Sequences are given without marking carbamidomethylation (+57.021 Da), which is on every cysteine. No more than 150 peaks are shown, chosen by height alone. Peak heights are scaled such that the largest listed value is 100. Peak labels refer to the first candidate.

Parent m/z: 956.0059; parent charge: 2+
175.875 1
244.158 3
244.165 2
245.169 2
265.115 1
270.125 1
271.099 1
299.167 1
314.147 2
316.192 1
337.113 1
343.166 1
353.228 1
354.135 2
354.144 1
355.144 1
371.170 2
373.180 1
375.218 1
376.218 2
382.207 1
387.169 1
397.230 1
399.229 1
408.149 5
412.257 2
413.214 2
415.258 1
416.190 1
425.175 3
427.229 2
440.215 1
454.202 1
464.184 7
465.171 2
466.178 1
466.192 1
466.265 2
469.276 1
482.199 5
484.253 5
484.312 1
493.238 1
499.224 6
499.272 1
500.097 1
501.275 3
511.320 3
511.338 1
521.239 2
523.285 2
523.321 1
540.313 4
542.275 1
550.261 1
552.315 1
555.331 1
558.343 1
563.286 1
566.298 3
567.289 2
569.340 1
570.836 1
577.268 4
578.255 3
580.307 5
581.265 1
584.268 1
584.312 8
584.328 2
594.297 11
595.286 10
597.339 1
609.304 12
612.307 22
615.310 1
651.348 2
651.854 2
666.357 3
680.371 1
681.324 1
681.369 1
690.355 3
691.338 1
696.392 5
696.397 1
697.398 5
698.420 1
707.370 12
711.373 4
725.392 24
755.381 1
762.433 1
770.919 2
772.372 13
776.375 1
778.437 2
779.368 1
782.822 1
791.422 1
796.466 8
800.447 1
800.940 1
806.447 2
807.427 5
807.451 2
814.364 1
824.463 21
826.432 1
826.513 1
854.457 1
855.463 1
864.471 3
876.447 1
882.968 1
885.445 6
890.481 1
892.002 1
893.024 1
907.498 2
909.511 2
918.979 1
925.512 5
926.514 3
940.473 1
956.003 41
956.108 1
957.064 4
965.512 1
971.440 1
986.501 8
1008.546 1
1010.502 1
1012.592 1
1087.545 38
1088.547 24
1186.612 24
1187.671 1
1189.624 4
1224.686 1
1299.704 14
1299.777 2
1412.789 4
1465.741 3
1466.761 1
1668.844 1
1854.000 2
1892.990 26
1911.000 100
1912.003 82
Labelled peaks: 244.17 [y2 +PK], 609.30 [y5 +YAM], 772.37 [y6 +Y], 885.45 [y7 +L], 986.50 [y8 +T], 1087.55 [y9 +T], 1186.61 [y10 +V], 1299.70 [y11 +L], 1412.79 [y12 +L], 770.92 [y13^2 +Q], 1854.00 [y17], 314.15 [b4], 371.17 [b5 +G], 499.22 [b6 +Q], 612.31 [b7 +L], 725.39 [b8 +L], 824.46 [b9 +V], 925.51 [b10 +T], 1465.74 [b14], 854.46 [y15-18^2], 882.97 [y16-18^2], 918.98 [y17-17^2], 354.14 [b5-17], 482.20 [b6-17], 594.30 [b7-18], 595.29 [b7-17], 707.37 [b8-18], 806.45 [b9-18], 807.43 [b9-17], 907.50 [b10-18], 1008.55 [b11-18], 584.31 [a7], 697.40 [a8], 796.47 [a9], 956.00 [precursor^2], 1911.00 [precursor], 412.26 [internal-GQLL], 427.23 [internal-QGQL], 440.22 [internal-LYY], 807.45 [b9-18 13C], 926.51 [b10 13C], 1088.55 [y9 13C], 1912.00 [precursor 13C]
Candidate: GAGQGQLLVTTLYYAMPK
Probability correct: 0.99
PTMs: none | Precursor error: +0.0 ppm | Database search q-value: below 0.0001

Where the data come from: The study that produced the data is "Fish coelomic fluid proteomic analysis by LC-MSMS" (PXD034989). The protease used was trypsin. Mass spectrometer: timsTOF Pro.